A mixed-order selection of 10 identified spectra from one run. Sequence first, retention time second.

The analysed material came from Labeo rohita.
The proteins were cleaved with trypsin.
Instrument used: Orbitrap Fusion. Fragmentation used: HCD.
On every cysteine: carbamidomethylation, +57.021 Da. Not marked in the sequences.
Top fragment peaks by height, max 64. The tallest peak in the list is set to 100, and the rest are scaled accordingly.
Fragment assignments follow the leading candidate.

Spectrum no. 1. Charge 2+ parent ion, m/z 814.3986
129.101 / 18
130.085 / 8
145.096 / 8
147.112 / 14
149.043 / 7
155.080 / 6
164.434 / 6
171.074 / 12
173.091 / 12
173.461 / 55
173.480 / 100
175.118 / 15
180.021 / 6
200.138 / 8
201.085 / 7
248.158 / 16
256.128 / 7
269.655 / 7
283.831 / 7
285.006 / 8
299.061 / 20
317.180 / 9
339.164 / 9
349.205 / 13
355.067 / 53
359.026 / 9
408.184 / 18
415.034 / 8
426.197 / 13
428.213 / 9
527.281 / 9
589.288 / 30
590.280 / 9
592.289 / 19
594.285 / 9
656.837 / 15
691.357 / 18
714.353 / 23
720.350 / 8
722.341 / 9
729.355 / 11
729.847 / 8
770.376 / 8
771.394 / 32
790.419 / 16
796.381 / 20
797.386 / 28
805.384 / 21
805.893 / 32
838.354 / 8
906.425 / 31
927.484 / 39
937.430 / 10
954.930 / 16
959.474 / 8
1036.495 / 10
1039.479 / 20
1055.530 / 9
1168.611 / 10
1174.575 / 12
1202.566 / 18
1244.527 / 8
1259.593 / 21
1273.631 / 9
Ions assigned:
147.11,y1 +K
248.16,y2 +T
349.21,y3 +T
592.29,y5 +NE
691.36,y6 +V
790.42,y7 +V
927.48,y8 +H
1055.53,y9 +Q
1168.61,y10 +L
656.84,y12++ +GS
714.35,y13++ +D
201.09,b2 +AE
838.35,b8
937.43,b9 +V
1036.50,b10 +V
129.10,y1-H2O
130.09,y1-NH3
173.09,a2
805.38,prec-H2O++
805.89,prec-H2O++ isotope
Top hit: AEDGSLQHVVNETTK
Match probability: 99%
tR = 39.9 min

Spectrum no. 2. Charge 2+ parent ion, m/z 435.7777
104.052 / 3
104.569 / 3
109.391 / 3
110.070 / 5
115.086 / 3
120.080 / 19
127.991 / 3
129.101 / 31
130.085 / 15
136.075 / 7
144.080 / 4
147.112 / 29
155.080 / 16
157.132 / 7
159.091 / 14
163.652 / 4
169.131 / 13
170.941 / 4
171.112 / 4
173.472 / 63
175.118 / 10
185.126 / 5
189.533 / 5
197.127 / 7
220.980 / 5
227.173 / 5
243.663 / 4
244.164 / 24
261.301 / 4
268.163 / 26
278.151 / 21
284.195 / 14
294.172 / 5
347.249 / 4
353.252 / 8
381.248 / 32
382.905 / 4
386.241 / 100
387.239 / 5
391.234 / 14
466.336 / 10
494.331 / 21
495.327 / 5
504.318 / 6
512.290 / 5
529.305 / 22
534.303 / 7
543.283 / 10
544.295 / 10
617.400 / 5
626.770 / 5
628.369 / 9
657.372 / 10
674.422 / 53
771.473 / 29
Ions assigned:
147.11,y1 +K
278.15,y2 +M
391.23,y3 +I
504.32,y4 +L
617.40,y5 +L
674.42,y6 +G
771.47,y7 +P
386.24,y7++
197.13,b2 +VP
129.10,y1-H2O
130.09,y1-NH3
169.13,a2
268.16,internal PGL
284.20,internal GLL
381.25,internal PGLL
494.33,internal PGLLI
104.05,imm(M)
Top hit: VPGLLIMK
Match probability: 99%
tR = 63.9 min

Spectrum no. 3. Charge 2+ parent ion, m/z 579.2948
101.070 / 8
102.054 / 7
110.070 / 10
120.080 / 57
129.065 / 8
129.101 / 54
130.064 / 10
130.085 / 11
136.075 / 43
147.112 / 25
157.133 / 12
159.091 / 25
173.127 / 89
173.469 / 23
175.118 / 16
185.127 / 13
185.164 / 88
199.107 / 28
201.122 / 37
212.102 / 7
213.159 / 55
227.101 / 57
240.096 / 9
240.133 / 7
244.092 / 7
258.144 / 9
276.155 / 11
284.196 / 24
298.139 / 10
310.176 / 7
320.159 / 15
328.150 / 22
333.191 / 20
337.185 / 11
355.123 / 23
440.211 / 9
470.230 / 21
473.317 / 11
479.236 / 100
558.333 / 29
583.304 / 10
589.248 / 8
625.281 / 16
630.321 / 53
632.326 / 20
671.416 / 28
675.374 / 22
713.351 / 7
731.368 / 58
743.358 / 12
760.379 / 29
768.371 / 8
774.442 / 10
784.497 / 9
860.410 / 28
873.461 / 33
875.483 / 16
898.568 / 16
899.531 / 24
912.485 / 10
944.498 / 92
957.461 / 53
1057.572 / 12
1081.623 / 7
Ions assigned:
147.11,y1 +K
333.19,y2 +W
630.32,y5 +PAE
731.37,y6 +T
860.41,y7 +E
957.46,y8 +P
479.24,y8++
201.12,b2 +SL
129.10,y1-H2O
130.09,y1-NH3
713.35,y6-H2O
470.23,y8-H2O++
173.13,a2
298.14,internal PAE
328.15,internal PET
625.28,internal PETPAE
102.05,imm(E)
159.09,imm(W)
Top hit: SLPETPAEWK
Match probability: 99%
Another precursor seems to contribute: VLALQDQLEK/2 at m/z 578.83, with b2 213.16, y2 276.16, b3 284.20, y5 632.33, y6 760.38, y7 873.46, y8 944.50
tR = 54.6 min

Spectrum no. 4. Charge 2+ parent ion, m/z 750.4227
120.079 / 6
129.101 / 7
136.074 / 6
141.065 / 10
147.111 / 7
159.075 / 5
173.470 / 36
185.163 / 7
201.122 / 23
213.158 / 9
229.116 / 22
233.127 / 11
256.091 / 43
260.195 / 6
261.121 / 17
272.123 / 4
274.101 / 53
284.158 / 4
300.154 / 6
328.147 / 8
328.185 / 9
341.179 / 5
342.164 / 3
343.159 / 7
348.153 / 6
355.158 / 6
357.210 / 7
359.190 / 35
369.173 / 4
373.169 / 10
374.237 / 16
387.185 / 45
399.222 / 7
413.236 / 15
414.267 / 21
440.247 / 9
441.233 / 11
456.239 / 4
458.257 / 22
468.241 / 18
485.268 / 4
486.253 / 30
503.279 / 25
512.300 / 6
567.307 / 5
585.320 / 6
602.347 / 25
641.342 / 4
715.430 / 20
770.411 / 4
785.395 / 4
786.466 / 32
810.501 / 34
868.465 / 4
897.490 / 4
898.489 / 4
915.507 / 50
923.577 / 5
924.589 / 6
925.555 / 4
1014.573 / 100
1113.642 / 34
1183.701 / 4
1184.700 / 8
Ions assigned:
147.11,y1 +K
260.20,y2 +L
374.24,y3 +N
503.28,y4 +E
602.35,y5 +V
715.43,y6 +I
786.47,y7 +A
915.51,y8 +E
458.26,y8++
1014.57,y9 +V
1113.64,y10 +V
159.08,b2 +GT
274.10,b3 +D
387.19,b4 +L
486.25,b5 +V
585.32,b6 +V
785.40,b8 +EA
898.49,b9 +I
129.10,y1-H2O
357.21,y3-NH3
485.27,y4-H2O
897.49,y8-H2O
141.07,b2-H2O
256.09,b3-H2O
369.17,b4-H2O
468.24,b5-H2O
567.31,b6-H2O
359.19,a4
185.16,internal LV-CO
201.12,internal DL-CO
213.16,internal LV
229.12,internal DL
300.15,internal VEA
328.19,internal DLV
343.16,internal VEN
399.22,internal VVEA
413.24,internal VEAI
456.24,internal IVEN
Top hit: GTDLVVEAIVENLK
Match probability: 99%
tR = 95.8 min

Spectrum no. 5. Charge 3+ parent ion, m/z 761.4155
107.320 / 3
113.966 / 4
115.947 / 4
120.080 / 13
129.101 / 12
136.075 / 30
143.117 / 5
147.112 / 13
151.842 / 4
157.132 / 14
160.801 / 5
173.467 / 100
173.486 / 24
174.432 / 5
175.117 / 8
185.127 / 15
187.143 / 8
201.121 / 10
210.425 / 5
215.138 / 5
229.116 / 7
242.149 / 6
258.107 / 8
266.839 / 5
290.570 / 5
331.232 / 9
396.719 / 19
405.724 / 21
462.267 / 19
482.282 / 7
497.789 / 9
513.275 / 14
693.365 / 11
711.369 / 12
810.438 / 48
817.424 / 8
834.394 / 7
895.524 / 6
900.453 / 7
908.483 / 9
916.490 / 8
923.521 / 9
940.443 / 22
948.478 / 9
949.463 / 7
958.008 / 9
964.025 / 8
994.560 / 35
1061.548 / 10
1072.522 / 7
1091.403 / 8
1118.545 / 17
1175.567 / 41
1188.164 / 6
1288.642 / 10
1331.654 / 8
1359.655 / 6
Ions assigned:
147.11,y1 +K
331.23,y3 +LA
817.42,y7
916.49,y8 +V
1118.55,y10 +SD
1175.57,y11 +G
1288.64,y12 +I
513.28,b5
711.37,b7 +PT
810.44,b8 +V
405.72,b8++
923.52,b9 +I
462.27,b9++
994.56,b10 +A
497.79,b10++
129.10,y1-H2O
201.12,y2-NH3
693.37,b7-H2O
396.72,b8-H2O++
895.52,a9
157.13,internal IA-CO
185.13,internal IA
242.15,internal AIG
258.11,internal AEG
Top hit: RAEGVPTVIAIGSDVDEEILAK
Match probability: 99%
tR = 86.4 min

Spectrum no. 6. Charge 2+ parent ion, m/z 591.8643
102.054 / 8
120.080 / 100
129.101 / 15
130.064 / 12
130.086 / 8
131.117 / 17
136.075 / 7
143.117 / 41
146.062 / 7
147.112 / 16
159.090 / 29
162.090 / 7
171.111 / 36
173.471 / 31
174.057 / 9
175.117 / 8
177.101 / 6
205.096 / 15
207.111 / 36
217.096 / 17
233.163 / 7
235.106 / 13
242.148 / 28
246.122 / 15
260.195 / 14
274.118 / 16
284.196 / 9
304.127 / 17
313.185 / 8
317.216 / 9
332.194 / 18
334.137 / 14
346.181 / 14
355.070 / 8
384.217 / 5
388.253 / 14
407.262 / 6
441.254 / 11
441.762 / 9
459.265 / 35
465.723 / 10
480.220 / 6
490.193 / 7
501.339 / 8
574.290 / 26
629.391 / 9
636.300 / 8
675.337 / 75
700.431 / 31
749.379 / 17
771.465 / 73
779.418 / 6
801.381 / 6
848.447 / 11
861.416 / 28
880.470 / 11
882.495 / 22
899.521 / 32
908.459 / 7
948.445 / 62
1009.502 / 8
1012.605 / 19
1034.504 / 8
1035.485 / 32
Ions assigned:
147.11,y1 +K
260.20,y2 +L
317.22,y3 +G
388.25,y4 +A
501.34,y5 +I
629.39,y6 +Q
700.43,y7 +A
771.47,y8 +A
899.52,y9 +Q
1012.61,y10 +L
171.11,b2 +AV
284.20,b3 +L
129.10,y1-H2O
130.09,y1-NH3
882.50,y9-NH3
143.12,a2
242.15,internal IAG
313.19,internal LQA
Top hit: AVLQAAQIAGLK
Match probability: 99%
Another precursor seems to contribute: FGEVLDCTIK/2 at m/z 591.30, with b2 205.10, b3 334.14, y5 636.30, y6 749.38, y7 848.45, y9 1034.50
tR = 59.9 min

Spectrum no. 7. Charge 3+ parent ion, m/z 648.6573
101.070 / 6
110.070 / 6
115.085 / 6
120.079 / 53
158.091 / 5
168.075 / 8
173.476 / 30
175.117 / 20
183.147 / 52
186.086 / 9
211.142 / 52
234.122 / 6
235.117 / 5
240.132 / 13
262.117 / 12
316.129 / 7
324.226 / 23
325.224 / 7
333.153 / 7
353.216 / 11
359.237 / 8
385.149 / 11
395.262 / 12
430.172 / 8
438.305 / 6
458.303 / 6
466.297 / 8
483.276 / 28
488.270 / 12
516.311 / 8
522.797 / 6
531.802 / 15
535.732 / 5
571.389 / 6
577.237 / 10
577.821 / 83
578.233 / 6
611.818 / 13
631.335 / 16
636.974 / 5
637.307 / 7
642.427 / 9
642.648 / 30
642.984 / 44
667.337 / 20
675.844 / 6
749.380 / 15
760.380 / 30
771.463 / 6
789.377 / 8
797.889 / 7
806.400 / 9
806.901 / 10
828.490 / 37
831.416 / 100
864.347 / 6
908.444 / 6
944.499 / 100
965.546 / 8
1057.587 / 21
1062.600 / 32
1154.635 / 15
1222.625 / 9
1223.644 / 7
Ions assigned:
175.12,y1 +R
359.24,y3 +AI
458.30,y4 +V
571.39,y5 +L
642.43,y6 +A
771.46,y7 +E
828.49,y8 +G
965.55,y9 +H
483.28,y9++
1062.60,y10 +P
531.80,y10++
1222.63,y11 +C
611.82,y11++
675.84,y12++ +Q
749.38,y13++ +F
806.40,y14++ +N
908.44,y16++ +GF
186.09,b2 +QG
333.15,b3 +F
522.80,y10-H2O++
667.34,y12-NH3++
797.89,y14-NH3++
168.08,b2-H2O
316.13,b3-NH3
430.17,b4-NH3
577.24,b5-NH3
864.35,b7-H2O
578.23,b10-H2O++
101.07,a1
158.09,a2
642.65,prec-H2O+++
234.12,internal FN-CO
235.12,internal PH
262.12,internal FN
110.07,imm(H)
120.08,imm(F)
642.98,prec-H2O+++ isotope
806.90,y14++ isotope
Top hit: QGFNFQCPHGEALVAIR
Match probability: 99%
tR = 65.7 min

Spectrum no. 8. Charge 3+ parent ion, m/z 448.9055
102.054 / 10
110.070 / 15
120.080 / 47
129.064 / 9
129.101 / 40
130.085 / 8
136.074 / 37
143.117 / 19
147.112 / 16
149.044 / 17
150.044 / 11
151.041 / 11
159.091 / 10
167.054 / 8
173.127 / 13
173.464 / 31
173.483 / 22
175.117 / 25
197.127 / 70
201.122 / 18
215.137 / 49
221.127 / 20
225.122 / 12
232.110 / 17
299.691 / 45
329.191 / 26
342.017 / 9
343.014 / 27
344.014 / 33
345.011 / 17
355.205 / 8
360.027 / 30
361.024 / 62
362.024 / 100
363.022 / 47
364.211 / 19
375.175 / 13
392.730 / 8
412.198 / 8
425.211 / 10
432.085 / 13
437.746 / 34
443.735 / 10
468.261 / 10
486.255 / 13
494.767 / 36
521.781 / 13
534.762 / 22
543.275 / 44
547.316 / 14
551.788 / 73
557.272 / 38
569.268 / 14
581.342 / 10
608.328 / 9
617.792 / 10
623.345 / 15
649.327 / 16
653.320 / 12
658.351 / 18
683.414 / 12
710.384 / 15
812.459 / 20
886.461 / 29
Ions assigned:
175.12,y1 +R
329.19,y3 +PG
299.69,y5++ +IR
364.21,y6++ +E
437.75,y7++ +F
494.77,y8++ +N
551.79,y9++ +N
608.33,y10++ +L
468.26,y4-NH3
581.34,y5-NH3
710.38,y6-NH3
355.21,y6-H2O++
486.26,y8-NH3++
543.28,y9-NH3++
225.12,b2-H2O
102.05,a1
215.14,a2
120.08,imm(F)
Top hit: ELNNFEIRPGR
Match probability: 99%
tR = 45.7 min

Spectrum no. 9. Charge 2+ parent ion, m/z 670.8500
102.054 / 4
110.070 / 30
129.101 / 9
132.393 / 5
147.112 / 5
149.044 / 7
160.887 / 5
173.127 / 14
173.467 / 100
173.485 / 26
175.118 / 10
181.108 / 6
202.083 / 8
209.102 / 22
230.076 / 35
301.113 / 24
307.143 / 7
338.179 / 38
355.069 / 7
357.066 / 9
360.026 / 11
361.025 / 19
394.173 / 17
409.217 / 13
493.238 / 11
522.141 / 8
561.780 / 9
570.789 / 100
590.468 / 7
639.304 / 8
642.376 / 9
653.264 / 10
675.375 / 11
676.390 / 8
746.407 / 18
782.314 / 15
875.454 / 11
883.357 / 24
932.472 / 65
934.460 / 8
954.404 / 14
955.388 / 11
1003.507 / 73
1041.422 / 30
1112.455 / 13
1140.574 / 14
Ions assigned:
175.12,y1 +R
675.38,y7
746.41,y8 +A
875.45,y9 +E
932.47,y10 +G
1003.51,y11 +A
1140.57,y12 +H
570.79,y12++
338.18,b3 +TVH
409.22,b4 +A
561.78,y12-H2O++
173.13,a2
181.11,internal HA-CO
209.10,internal HA
102.05,imm(E)
110.07,imm(H)
Top hit: TVHAGEAGSASVVR
Match probability: 99%
Another precursor seems to contribute: NDASATECVSCK/2 at m/z 671.28, with y1 147.11, b2 230.08, b3 301.11, y2 307.14, y3 394.17, y4 493.24, y6 782.31, y7 883.36, y9 1041.42
tR = 23.4 min

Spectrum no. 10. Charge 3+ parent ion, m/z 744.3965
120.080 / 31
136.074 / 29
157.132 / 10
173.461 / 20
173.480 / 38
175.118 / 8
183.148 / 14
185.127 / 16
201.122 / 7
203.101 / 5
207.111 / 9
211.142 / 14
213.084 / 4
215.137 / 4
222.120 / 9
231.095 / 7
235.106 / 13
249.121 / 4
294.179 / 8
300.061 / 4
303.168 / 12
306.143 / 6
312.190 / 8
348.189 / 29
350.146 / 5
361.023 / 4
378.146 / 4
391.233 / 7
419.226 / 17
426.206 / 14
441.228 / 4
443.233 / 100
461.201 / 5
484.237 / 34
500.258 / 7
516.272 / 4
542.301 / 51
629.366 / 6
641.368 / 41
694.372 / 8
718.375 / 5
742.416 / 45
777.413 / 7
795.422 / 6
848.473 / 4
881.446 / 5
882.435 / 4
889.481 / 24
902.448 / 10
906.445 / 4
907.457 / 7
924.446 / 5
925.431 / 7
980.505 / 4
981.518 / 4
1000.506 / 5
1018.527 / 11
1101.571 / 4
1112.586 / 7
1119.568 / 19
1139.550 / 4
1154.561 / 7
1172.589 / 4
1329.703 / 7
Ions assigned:
175.12,y1 +R
443.23,y4 +PGN
222.12,y4++
542.30,y5 +V
641.37,y6 +V
742.42,y7 +T
889.48,y8 +F
1018.53,y9 +E
1119.57,y10 +T
1329.70,y12 +PI
185.13,b2 +IA
348.19,b3 +Y
419.23,b4 +A
516.27,b5 +P
629.37,b6 +L
902.45,b9 +TGD
1112.59,b11 +PI
426.21,y4-NH3
1000.51,y9-H2O
157.13,a2
391.23,a4
183.15,internal PL-CO
201.12,internal TV
203.10,internal TE-CO
207.11,internal AY-CO
211.14,internal PL
213.08,internal DP
215.14,internal LT
231.10,internal TE
235.11,internal AY
249.12,internal FT
294.18,internal PLT-H2O
306.14,internal AYA
312.19,internal PLT
441.23,internal PITE
484.24,internal PLTGD
120.08,imm(F)
136.07,imm(Y)
Top hit: IAYAPLTGDPITEFTVVPGNR
Match probability: 99%
tR = 93.2 min